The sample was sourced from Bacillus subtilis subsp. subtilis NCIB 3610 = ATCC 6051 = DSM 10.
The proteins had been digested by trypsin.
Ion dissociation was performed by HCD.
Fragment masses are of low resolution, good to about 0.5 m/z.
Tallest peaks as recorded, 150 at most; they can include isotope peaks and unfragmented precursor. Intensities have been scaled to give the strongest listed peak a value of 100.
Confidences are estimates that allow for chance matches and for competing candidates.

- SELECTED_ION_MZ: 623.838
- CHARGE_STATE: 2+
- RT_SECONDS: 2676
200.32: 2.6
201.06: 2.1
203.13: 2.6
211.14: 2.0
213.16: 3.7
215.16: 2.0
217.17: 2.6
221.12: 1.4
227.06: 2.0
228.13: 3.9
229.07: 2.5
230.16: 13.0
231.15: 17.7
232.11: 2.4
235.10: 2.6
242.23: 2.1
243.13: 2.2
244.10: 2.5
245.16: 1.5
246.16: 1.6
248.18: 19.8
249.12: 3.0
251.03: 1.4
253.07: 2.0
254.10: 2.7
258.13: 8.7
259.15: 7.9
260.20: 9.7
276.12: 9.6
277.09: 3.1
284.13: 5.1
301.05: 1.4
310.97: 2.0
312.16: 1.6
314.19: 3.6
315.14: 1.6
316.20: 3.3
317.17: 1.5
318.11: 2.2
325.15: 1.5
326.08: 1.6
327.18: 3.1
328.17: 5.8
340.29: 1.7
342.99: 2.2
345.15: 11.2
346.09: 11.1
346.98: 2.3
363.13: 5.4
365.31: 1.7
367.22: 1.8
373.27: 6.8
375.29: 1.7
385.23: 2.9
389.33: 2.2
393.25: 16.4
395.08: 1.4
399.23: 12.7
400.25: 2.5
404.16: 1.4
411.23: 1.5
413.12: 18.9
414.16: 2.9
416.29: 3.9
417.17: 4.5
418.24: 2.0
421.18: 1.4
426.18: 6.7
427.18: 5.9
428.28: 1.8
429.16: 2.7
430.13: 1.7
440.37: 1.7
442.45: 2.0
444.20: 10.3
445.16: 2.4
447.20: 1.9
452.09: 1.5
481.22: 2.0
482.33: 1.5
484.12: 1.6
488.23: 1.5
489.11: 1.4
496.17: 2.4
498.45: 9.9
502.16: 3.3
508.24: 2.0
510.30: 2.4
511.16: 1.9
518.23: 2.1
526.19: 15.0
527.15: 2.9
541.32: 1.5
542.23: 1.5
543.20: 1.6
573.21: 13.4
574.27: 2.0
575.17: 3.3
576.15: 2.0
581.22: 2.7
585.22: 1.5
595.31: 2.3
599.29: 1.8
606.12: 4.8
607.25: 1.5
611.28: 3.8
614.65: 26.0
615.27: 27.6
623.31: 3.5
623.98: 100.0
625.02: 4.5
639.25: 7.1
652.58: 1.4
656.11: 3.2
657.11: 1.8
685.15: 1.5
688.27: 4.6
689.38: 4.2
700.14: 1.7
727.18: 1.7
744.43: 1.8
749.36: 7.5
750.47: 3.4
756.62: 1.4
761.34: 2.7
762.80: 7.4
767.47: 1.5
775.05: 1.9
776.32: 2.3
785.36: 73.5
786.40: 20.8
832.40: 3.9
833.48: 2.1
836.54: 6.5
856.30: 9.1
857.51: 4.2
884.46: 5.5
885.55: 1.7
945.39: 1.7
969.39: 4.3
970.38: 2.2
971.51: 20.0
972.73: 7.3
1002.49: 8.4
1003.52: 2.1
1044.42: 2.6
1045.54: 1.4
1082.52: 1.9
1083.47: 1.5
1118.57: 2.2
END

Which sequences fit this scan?
QFSVPDAEILK (prob. 99%)

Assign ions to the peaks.
260.20,y2+
373.27,y3+
573.21,y5+
785.36,y7+
393.25,y7++
884.46,y8+
971.51,y9+
1118.57,y10+
276.12,b2+
363.13,b3+
243.13,y2-NH3+
258.13,b2-H2O+
345.15,b3-H2O+
444.20,b4-H2O+
856.30,b8-H2O+
1082.52,b10-H2O+
248.18,a2+
615.27,prec-H2O++
574.27,y5+ M+1
786.40,y7+ M+1
885.55,y8+ M+1

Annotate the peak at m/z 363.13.
The signal at m/z 363.13 is annotated b3+: the first 3 residues (QFS), charge 1+.

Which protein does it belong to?
Response regulator aspartate phosphatase H (rapH, Q59HN8), residues 23 to 33.

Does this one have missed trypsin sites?
There are none.